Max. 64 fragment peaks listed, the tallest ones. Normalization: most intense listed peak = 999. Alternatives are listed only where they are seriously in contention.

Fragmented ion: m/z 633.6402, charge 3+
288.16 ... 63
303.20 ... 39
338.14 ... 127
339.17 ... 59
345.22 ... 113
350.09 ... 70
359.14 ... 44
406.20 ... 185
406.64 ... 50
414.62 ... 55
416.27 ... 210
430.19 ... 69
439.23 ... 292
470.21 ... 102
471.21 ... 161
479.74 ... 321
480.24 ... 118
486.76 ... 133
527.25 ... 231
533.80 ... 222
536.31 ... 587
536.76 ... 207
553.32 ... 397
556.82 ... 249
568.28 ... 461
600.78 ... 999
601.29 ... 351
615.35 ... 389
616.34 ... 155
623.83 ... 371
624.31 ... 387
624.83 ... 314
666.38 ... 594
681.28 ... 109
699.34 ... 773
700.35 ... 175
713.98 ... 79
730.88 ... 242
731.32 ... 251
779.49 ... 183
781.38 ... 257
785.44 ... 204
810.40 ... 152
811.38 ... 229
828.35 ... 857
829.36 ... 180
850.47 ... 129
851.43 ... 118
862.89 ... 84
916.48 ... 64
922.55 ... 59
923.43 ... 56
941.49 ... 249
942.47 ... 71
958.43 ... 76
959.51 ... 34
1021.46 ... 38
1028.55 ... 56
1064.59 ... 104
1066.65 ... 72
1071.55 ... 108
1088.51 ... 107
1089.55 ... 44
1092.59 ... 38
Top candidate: VRTGDGPQFLEMETYR
Conf.: very strong
Lower-ranked matches: none in contention
Molecular formula: C82H127N23O27S | Monoisotopic mass: 1897.8992 Da | Precursor error: -0.3 ppm | Share of listed intensity explained: 53% | Bond coverage: 8 of 15 | Precursor neutral mass: 1897.899 Da
Fragment ions: 828.35 = y6; 699.34 = y5; 666.38 = b12^2; 536.31 = b10^2; 568.28 = y4; 601.29 = b11^2; 479.74 = b9^2; 439.23 = y3; 781.38 = b14^2; 731.32 = b13^2; 941.49 = y7; 527.25 = b10-H2O^2; 811.38 = b8; 406.20 = b8^2; 829.36 = y6 13C; 700.35 = y5 13C; 810.40 = y6-H2O; 338.14 = y2; 681.28 = y5-H2O; 1071.55 = b10; 1088.51 = y8; 862.89 = b15^2; 958.43 = b9; 942.47 = y7 13C; 350.09 = y5^2; 414.62 = y6^2; 1089.55 = y8 13C; 959.51 = b9 13C

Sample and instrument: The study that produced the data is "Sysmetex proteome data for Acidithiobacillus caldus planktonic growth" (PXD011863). In terms of species, the sample is from Acidithiobacillus caldus. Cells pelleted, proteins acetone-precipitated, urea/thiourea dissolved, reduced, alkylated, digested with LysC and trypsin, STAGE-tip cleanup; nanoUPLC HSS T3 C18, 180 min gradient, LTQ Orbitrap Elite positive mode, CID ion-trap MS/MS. Experimental condition: material: planktonic cells. Protein digestion was performed with trypsin. Measured on LTQ Orbitrap Elite. Expect fragment mass errors of up to 0.5 m/z.